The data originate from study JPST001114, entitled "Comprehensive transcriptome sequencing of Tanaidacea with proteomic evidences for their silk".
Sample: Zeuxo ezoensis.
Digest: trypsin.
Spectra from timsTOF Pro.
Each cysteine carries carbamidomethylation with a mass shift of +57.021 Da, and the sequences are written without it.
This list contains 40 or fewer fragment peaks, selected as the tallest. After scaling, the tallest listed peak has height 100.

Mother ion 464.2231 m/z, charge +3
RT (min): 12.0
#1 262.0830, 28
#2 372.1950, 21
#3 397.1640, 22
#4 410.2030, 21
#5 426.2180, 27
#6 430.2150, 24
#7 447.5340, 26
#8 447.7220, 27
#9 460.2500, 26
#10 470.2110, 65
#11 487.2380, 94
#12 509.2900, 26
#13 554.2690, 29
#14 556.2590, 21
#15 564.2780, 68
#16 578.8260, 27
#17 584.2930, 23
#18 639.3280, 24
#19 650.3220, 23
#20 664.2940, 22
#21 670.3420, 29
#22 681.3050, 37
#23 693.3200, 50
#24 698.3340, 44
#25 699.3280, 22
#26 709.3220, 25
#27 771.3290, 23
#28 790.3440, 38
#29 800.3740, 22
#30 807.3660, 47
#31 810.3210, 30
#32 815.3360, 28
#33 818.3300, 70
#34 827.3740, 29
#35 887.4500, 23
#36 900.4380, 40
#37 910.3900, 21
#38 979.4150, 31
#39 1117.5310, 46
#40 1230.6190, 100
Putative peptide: CLRGPNETCGVK (near certain, 99%)
Elemental formula: C55H95N19O19S2
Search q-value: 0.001
Precursor neutral mass: 1389.647 Da
Annotation: 564.2780 -> y5, 693.3200 -> y6 +E, 807.3660 -> y7 +N, 1117.5310 -> y10 +RGP, 1230.6190 -> y11 +L, 430.2150 -> b3 +CLR, 487.2380 -> b4 +G, 584.2930 -> b5 +P, 698.3340 -> b6 +N, 827.3740 -> b7 +E, 790.3440 -> y7-17, 470.2110 -> b4-17, 681.3050 -> b6-17, 670.3420 -> a6, 262.0830 -> int TC